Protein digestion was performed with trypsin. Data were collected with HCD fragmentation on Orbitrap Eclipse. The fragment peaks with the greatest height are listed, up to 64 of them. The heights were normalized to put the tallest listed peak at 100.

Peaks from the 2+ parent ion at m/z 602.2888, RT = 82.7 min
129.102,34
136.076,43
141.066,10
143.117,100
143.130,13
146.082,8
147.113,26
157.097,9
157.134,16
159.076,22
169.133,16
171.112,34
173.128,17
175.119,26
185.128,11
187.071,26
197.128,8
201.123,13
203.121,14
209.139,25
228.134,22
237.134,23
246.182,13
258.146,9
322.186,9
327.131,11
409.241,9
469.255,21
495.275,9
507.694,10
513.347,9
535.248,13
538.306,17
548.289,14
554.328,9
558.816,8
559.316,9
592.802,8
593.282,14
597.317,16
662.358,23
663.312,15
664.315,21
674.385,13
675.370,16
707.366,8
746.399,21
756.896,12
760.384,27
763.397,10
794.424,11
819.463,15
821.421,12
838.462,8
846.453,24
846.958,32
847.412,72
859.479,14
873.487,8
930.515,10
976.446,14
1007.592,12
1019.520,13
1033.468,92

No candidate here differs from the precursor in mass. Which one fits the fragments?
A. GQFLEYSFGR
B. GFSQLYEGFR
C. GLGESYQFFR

C fits best.

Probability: 0.99
Peak labels: 175.119 is y1+, 322.186 is y2+, 469.255 is y3+, 597.317 is y4+, 760.384 is y5+, 847.412 is y6+, 976.446 is y7+, 1033.468 is y8+, 171.112 is b2+, 228.134 is b3+, 143.117 is a2+, 593.282 is p-H2O++, 136.076 is immonium Y